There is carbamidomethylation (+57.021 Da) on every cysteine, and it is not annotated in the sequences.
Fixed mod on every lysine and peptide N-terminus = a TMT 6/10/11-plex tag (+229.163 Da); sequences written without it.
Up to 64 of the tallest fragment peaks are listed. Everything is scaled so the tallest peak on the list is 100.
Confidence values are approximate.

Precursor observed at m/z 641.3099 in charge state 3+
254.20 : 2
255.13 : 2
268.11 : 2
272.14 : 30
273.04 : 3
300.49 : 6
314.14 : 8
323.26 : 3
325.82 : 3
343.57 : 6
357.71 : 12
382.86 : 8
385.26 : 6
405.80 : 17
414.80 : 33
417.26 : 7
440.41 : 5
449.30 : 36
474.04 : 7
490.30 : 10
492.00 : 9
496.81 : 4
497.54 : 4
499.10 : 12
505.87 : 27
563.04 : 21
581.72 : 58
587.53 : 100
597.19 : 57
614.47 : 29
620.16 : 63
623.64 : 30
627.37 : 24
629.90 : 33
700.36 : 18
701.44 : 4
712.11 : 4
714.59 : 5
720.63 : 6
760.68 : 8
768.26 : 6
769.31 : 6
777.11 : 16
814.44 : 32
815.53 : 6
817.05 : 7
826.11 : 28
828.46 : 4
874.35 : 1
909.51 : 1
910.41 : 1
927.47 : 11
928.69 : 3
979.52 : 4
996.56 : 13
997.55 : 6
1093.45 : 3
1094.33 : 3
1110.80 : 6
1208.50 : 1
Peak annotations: 272.14 [y2 +PR], 385.26 [y3 +I], 700.36 [y6 +NSN], 814.44 [y7 +N], 927.47 [y8 +L], 1208.50 [y10 +NS[Phospho]], 490.30 [b2 +LM[Oxidation]], 627.37 [b3 +H], 314.14 [b3++], 357.71 [b4++ +S], 828.46 [b5 +N], 414.80 [b5++], 826.11 [b12++], 254.20 [y2-H2O], 255.13 [y2-NH3], 909.51 [y8-H2O], 996.56 [y9-H3PO4], 405.80 [b5-H2O++], 449.30 [b6-H3PO4++], 505.87 [b7-H3PO4++], 563.04 [b8-H3PO4++], 620.16 [b9-H3PO4++], 720.63 [b11-H3PO4++], 777.11 [b12-H3PO4++], 499.10 [y9-H3PO4++ or y4], 701.44 [y6 13C], 815.53 [y7 13C], 997.55 [y9-H3PO4 13C]
Match: LM[Oxidation]HSNS[Phospho]LNNSNIPR
Reliability: confident, 99%
Calculated monoisotopic mass: 1920.9080 Da
Error: -0.1 ppm
Explained intensity: 51%
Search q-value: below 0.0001
From protein: 3',5'-cyclic-AMP phosphodiesterase 4A (PDE4A, P27815)
Location: 341-354
Organism: Homo sapiens
Neutral mass: 1920.908 Da
Residues the ladder does not order: L1-M2, N9-N11, P13-R14

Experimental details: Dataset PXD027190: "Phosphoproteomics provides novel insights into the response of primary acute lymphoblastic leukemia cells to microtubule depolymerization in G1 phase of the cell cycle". The sample under study is from Homo sapiens. RIPA lysis, FASP trypsin/LysC digestion, TMT10-plex labelling, TiO2 and Fe-NTA phosphopeptide enrichment, basic pH RP fractionation into 18 super-fractions, nanoLC C18, Orbitrap Fusion Lumos SPS-MS3. Sample conditions: strain: ALL-5 primary acute lymphoblastic leukemia cells; material: cells (G1 phase, elutriated); health: acute lymphoblastic leukemia; medium: Iscove's Modified Dulbecco's Medium with supplements; extract: phosphopeptide enriched (TiO2 and Fe-NTA). enzyme=trypsin. Spectrometer: Orbitrap Fusion Lumos. Fragment tolerance: 0.5 m/z.